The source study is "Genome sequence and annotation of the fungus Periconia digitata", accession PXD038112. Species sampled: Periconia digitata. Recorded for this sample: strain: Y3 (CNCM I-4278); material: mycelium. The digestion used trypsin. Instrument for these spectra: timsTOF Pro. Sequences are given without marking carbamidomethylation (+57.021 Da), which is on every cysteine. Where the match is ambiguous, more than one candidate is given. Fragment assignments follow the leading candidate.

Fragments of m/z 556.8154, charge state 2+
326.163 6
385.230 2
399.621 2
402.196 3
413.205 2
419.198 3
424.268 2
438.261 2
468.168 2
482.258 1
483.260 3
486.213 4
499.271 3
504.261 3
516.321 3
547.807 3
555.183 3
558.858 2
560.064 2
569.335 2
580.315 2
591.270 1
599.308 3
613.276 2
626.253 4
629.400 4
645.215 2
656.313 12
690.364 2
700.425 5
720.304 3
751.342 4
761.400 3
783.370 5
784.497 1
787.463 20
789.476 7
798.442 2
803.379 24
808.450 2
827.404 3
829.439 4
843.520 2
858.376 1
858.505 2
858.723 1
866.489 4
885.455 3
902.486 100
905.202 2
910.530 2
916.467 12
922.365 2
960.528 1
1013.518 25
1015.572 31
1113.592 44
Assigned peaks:
516.321,y4
629.400,y5
700.425,y6
787.463,y7
902.486,y8
1015.572,y9
326.163,b3
413.205,b4
385.230,y7-H2O²⁺
885.455,y8-NH3
547.807,precursor-H2O²⁺
Proposed sequence: PIDSALDLLR
How sure: 99%
Chemical formula: C49H85N13O16
Theoretical neutral mass: 1111.6237 Da
Precursor error: -6.7 ppm
Intensity explained: 45%
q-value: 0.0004
Source protein: F-actin-capping protein subunit beta (PDIGIT_LOCUS1971, A0A9W4U3W8)
Position in protein: 50-59
Organism: Periconia digitata
Precursor neutral mass: 1111.616 Da